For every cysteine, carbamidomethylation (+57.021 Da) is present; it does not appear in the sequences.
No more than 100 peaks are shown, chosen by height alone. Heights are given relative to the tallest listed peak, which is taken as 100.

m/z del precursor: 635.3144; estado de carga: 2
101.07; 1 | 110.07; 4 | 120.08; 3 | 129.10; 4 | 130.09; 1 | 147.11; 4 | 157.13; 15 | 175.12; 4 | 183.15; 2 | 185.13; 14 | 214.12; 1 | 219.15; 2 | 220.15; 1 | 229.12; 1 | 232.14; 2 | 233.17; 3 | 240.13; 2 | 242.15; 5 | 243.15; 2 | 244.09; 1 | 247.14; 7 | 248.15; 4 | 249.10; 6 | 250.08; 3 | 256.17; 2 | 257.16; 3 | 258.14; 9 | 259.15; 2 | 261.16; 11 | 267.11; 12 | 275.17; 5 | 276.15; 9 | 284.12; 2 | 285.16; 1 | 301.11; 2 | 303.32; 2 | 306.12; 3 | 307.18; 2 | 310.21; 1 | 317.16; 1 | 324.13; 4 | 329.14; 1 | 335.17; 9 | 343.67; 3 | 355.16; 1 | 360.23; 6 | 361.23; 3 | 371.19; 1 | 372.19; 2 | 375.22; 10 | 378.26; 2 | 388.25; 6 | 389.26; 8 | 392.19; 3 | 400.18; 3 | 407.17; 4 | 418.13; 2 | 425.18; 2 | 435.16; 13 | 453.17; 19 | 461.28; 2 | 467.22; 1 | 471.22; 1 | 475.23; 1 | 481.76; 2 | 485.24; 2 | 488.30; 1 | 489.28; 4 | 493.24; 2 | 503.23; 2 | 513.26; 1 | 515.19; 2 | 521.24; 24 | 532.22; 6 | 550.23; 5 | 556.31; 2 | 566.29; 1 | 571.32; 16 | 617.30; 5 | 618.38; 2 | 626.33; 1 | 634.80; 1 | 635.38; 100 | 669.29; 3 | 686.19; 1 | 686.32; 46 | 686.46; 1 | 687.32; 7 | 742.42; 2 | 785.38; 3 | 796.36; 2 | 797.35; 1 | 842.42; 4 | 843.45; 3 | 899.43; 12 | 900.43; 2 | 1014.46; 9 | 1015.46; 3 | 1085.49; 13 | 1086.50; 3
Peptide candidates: {"ALADGGVPNNEGR": 0.99}
Modified residues: none
Elemental formula: C51H84N18O20
Calculated monoisotopic mass: 1268.6109 Da
Bond coverage: 9 of 12
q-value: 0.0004
Termini: one end was not made by the enzyme
Stretches of unproven order: A1-L2, P8-N9, N10-E11
Fragment annotation: 175.12 y1, 232.14 y2, 475.23 y4, 686.32 y6, 343.67 y6(2+), 785.38 y7, 842.42 y8, 899.43 y9, 1014.46 y10, 1085.49 y11, 185.13 b2, 256.17 b3, 371.19 b4, 485.24 b6, 669.29 y6-NH3, 467.22 b6-H2O, 566.29 b7-H2O, 157.13 a2, 214.12 internal GGV, 244.09 internal ADG, 301.11 internal NEG, 329.14 internal DGGV, 687.32 y6 M+1, 900.43 y9 M+1, 1015.46 y10 M+1, 1086.50 y11 M+1

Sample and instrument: Digestion: trypsin. Fragmentation: HCD.